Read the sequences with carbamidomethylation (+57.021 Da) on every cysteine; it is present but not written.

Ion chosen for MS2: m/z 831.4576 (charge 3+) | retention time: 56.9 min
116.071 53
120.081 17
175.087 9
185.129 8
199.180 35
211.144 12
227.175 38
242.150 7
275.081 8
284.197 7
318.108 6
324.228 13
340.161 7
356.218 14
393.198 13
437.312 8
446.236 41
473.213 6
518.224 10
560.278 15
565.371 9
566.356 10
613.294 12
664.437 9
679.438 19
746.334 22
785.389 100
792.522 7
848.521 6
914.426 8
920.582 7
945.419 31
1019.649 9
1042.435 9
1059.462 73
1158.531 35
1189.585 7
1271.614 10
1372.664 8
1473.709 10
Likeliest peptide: LLEPLIIQVTTLVNCPQNPSSR (prob. 99%)
Backbone bonds with an ion: 15 of 21
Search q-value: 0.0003
From protein: Catenin alpha-3 (CTNNA3, Q9UI47)
Position in protein: 26-47
Protein's organism: Homo sapiens
Neutral mass: 2491.351 Da
Annotated peaks: 199.180 [a2]; 211.144 [PL internal]; 227.175 [b2]; 242.150 [IQ internal]; 275.081 [NC internal]; 324.228 [PLI internal]; 340.161 [PQN internal]; 356.218 [b3]; 393.198 [y7++]; 437.312 [PLII internal]; 446.236 [y4]; 473.213 [y8++]; 560.278 [y5]; 565.371 [PLIIQ internal]; 566.356 [b5]; 664.437 [PLIIQV internal]; 679.438 [b6]; 785.389 [y7]; 792.522 [b7]; 920.582 [b8]; 945.419 [y8]; 1019.649 [b9]; 1042.435 [y9-NH3]; 1059.462 [y9]; 1158.531 [y10]; 1271.614 [y11]; 1372.664 [y12]; 1473.709 [y13]

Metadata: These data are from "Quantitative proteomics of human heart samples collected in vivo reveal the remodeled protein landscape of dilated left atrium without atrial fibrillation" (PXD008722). Species of origin: Homo sapiens. Experimental condition: material: right atrium biopsy; clinical group: mitral valve regurgitation; fraction: 7. The protease used was trypsin. Instrument = Q Exactive; fragmentation = HCD.